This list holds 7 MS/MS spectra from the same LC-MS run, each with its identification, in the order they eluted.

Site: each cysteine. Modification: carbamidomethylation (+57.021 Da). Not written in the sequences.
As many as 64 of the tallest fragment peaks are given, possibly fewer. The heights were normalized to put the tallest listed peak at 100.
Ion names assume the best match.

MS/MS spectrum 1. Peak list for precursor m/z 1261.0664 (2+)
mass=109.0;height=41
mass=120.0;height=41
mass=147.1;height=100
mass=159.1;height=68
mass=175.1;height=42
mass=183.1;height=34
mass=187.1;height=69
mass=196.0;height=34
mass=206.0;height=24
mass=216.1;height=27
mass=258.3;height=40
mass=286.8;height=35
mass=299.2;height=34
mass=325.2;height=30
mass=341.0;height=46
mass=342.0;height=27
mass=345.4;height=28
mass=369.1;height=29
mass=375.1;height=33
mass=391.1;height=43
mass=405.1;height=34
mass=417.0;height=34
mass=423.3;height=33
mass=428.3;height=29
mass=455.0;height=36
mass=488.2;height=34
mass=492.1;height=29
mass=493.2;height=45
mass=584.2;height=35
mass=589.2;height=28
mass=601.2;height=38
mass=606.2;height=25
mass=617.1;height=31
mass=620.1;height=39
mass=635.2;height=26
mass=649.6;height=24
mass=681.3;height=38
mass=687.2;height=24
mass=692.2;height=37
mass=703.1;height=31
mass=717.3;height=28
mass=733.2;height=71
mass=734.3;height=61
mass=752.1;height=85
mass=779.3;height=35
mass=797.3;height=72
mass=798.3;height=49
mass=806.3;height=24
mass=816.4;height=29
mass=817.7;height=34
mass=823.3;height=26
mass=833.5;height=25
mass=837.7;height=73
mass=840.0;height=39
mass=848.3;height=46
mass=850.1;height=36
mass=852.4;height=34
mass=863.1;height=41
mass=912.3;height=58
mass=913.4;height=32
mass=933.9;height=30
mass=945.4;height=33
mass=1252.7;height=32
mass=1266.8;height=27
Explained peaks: y_1 at 175.1 | y_3 at 391.1 | y_4 at 492.1 | y_7 at 797.3 | y_8 at 912.3 | b_2 at 187.1 | b_6 at 620.1 | a_2 at 159.1 | Imm-F at 120.0 | y_8+i at 913.4
Best match: SVASQFFTQEEGPSIDGM[Oxidation]TTSER via the M+1 peak [probable]

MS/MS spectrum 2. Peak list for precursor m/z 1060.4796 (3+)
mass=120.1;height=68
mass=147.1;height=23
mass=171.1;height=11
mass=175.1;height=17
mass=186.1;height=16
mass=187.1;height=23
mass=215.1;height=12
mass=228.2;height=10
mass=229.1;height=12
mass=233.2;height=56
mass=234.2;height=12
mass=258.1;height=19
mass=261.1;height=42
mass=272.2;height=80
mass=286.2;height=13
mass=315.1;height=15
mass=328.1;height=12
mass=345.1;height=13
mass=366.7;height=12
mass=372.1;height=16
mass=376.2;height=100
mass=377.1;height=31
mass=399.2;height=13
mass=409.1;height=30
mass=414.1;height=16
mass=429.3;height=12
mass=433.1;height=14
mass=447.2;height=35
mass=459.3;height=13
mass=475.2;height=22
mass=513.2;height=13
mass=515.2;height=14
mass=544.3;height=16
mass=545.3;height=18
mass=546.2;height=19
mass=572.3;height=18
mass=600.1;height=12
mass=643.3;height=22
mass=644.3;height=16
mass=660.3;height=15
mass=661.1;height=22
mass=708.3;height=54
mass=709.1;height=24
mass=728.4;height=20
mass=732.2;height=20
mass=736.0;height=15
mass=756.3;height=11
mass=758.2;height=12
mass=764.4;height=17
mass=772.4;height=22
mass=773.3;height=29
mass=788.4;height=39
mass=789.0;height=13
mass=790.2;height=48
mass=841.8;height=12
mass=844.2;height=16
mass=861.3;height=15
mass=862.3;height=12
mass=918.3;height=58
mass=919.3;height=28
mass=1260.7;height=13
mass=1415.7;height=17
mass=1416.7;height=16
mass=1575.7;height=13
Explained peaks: y_1 at 175.1 | y_2 at 272.2 | y_3 at 409.1 | y_4 at 572.3 | y_5 at 732.2 | y_5^2 at 366.7 | y_6 at 861.3 | y_7 at 918.3 | y_12 at 1415.7 | y_12^2 at 708.3 | b_2 at 261.1 | b_3 at 376.2 | b_4 at 475.2 | b_5 at 546.2 | b_6 at 660.3 | b_7 at 773.3 | y_6-17 at 844.2 | b_6-17 at 643.3 | b_7-17 at 756.3 | a_2 at 233.2 | a_4 at 447.2 | Imm-F at 120.1 | b_3+i at 377.1 | y_7+i at 919.3 | y_12+i at 1416.7
Best match: FLDVANLSNPCSSTQEPTEGLGECYHPR via the M+1 peak [confident]

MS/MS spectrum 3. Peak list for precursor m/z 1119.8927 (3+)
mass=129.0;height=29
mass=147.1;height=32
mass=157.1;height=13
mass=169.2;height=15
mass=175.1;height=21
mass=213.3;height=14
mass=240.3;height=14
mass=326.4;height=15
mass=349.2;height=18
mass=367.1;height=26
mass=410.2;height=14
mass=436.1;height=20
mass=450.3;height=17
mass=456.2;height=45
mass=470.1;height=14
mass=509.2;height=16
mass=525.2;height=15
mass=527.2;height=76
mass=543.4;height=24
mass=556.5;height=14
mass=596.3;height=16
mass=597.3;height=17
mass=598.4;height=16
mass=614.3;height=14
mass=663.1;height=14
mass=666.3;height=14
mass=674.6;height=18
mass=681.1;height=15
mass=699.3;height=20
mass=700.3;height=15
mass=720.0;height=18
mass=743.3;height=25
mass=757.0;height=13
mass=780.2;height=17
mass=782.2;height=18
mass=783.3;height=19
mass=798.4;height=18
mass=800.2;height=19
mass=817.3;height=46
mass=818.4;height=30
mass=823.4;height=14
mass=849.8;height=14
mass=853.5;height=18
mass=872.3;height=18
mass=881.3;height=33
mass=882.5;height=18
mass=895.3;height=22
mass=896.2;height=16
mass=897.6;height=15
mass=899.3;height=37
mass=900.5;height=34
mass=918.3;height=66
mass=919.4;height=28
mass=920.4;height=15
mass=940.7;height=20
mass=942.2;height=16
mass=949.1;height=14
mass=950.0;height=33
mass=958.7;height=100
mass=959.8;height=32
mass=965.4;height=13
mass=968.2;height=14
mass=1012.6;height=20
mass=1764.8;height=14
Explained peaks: y_1 at 175.1 | y_4 at 456.2 | y_5 at 543.4 | y_7 at 817.3 | y_8 at 918.3 | y_9^2 at 509.2 | y_19^2 at 958.7 | b_7 at 699.3 | b_8 at 800.2 | b_9 at 899.3 | b_9^2 at 450.3 | b_10 at 1012.6 | y_1-18 at 157.1 | y_5-18 at 525.2 | b_7-18 at 681.1 | b_8-18 at 782.2 | b_8-17 at 783.3 | b_9-18 at 881.3 | b_9-18+i at 882.5 | y_8+i at 919.4
Best match: TPSGEVQTVLVQDSPPATAATTSTVTCNSPALR via the M+1 peak [probable]

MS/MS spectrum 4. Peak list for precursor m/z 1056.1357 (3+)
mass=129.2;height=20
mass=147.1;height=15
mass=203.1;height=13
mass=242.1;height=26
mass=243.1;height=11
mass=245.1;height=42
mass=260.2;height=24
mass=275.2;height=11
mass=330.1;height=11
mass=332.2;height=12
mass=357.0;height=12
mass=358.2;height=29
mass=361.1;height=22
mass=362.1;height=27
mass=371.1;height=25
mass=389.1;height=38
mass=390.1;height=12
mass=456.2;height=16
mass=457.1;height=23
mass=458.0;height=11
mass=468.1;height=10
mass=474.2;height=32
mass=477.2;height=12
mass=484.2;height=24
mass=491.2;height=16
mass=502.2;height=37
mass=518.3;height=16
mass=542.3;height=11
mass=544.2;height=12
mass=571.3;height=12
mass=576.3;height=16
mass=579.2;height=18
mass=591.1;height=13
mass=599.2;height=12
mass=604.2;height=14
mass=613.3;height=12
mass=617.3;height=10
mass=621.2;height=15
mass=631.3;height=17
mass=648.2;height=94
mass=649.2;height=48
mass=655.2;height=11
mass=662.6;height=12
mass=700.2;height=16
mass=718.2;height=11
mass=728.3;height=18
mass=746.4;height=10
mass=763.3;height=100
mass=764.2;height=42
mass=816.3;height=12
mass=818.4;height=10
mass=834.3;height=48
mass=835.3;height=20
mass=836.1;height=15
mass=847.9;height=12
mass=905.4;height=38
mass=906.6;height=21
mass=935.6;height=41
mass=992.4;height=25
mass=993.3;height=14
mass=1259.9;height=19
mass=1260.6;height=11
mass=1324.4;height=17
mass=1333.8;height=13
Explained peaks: y_1 at 147.1 | y_2 at 275.2 | y_3 at 362.1 | y_4 at 477.2 | y_6 at 648.2 | y_7 at 763.3 | y_8 at 834.3 | y_9 at 905.4 | y_10 at 992.4 | y_15^2 at 728.3 | y_19^2 at 935.6 | b_3 at 260.2 | b_4 at 389.1 | b_5 at 502.2 | y_8-18 at 816.3 | b_4-18 at 371.1 | b_5-18 at 484.2 | b_7-18 at 718.2 | a_4 at 361.1 | a_5 at 474.2 | a_6 at 621.2 | b_6-18 or y_6-17 at 631.3 | b_25^2 or y_25^2 at 1259.9 | b_4+i at 390.1 | y_7+i at 764.2 | y_8+i at 835.3 | y_10+i at 993.3
Best match: GSDELFSTCVSNGPFIMSSSASAAN[Deamidated]GNDSKK [confident]

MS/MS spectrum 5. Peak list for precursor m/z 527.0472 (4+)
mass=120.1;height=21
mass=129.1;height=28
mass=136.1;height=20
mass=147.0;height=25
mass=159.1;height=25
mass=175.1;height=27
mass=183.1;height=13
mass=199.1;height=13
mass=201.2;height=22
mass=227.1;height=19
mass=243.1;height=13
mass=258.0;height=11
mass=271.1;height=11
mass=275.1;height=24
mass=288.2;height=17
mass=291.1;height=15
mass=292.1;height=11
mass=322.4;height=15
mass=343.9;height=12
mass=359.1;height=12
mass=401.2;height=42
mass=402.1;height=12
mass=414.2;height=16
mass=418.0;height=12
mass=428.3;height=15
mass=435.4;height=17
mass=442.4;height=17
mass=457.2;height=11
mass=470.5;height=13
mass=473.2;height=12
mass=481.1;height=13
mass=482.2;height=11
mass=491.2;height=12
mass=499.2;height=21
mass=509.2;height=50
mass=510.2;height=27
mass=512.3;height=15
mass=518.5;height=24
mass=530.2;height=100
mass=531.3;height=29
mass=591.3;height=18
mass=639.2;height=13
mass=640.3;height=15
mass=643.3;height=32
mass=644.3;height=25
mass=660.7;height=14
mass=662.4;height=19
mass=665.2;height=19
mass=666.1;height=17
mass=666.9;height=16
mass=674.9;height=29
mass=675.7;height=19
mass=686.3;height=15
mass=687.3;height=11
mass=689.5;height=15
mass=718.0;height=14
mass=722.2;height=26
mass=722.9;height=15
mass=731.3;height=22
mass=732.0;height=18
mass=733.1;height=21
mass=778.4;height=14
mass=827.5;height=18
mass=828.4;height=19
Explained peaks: y_1 at 175.1 | y_2 at 288.2 | y_3 at 401.2 | y_4 at 530.2 | y_5 at 643.3 | y_7 at 827.5 | b_5 at 591.3 | b_11^2 at 639.2 | b_12^2 at 674.9 | b_13^2 at 731.3 | y_2-17 at 271.1 | y_4-18 at 512.3 | b_2-17 at 275.1 | b_6 or y_11-18^2 at 662.4 | Imm-Y at 136.1 | y_3+i at 402.1 | y_4+i at 531.3
Best match: YKADLATEQKEALLELLR via the M+1 peak [confident]

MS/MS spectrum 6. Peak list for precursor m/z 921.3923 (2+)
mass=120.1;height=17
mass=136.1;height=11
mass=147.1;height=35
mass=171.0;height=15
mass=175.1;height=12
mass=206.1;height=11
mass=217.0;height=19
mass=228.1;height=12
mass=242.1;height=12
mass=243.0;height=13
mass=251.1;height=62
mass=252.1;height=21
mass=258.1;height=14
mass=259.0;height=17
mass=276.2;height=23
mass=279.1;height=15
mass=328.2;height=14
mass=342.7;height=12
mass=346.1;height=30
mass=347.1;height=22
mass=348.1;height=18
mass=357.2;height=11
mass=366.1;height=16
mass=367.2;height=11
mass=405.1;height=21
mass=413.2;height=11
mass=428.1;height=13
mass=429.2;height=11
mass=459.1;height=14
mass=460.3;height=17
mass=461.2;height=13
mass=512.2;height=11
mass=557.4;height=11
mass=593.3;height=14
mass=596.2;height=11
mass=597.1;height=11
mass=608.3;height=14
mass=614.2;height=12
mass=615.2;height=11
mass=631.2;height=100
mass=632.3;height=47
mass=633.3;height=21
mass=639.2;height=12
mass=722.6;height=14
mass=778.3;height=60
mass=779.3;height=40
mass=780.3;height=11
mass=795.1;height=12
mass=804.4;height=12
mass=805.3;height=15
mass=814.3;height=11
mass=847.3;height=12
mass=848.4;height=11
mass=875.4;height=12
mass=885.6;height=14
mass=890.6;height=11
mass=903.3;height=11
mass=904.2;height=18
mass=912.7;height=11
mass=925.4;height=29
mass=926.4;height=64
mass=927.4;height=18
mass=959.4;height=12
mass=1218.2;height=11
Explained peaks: y_1 at 175.1 | y_2 at 276.2 | y_3 at 405.1 | y_5 at 631.2 | y_6 at 778.3 | y_7 at 925.4 | b_2 at 279.1 | b_3 at 366.1 | y_2-18 at 258.1 | y_5-17 at 614.2 | a_2 at 251.1 | a_5 at 596.2 | Imm-F at 120.1 | Imm-Y at 136.1 | y_5+i at 632.3
Best match: MFSEEYEFFPEETR via the M+1 peak [confident]

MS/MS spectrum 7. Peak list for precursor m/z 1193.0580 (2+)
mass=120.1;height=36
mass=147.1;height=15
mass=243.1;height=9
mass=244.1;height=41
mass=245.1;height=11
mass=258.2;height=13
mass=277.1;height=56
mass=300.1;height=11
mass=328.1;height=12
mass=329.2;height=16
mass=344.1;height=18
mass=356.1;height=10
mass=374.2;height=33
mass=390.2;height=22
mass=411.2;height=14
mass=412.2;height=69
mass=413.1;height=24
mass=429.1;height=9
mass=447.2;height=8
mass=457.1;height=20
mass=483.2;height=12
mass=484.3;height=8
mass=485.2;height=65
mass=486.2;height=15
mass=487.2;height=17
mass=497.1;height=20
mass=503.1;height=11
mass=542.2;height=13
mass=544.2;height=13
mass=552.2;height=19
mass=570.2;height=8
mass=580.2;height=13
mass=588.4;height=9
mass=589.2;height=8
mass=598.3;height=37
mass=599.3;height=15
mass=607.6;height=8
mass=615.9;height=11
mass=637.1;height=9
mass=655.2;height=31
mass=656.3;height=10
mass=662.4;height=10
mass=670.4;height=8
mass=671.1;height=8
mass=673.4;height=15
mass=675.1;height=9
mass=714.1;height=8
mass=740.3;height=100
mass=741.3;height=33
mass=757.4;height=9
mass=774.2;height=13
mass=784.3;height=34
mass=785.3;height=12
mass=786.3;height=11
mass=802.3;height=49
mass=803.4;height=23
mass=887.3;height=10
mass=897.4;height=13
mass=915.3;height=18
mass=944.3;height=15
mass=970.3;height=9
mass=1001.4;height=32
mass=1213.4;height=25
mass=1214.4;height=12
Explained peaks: y_1 at 147.1 | y_2 at 244.1 | y_4 at 412.2 | y_5 at 483.2 | y_7 at 740.3 | y_8 at 887.3 | y_9 at 944.3 | y_10 at 1001.4 | y_12 at 1213.4 | y_12^2 at 607.6 | b_3 at 374.2 | b_4 at 503.1 | b_6 at 673.4 | b_7 at 802.3 | b_8 at 915.3 | b_3-18 at 356.1 | b_4-18 at 485.2 | b_5-18 at 598.3 | b_6-18 at 655.2 | b_7-18 at 784.3 | b_8-18 at 897.4 | a_7 at 774.2 | Imm-F at 120.1 | y_4+i at 413.1 | b_4-18+i at 486.2 | b_5-18+i at 599.3 | b_6-18+i at 656.3 | y_7+i at 741.3 | b_7-18+i at 785.3 | b_7+i at 803.4 | y_12+i at 1214.4
Best match: EPFELGELEQPN[Deamidated]GGFPCAPAPK [probable]

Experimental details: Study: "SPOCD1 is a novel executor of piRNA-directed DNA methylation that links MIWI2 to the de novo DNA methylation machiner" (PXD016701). Source species: Mus musculus. Experimental condition: material: foetal testis; time: embryonic day 16.5; genotype: Spocd1 HA-tagged (Spocd1HA/+); treatment: benzonase; extract: anti-HA immunoprecipitation. Proteins were subjected to digestion with trypsin. The instrument was Orbitrap Fusion Lumos, and the fragmentation method was HCD. MS2 resolution: low (0.5 m/z tolerance).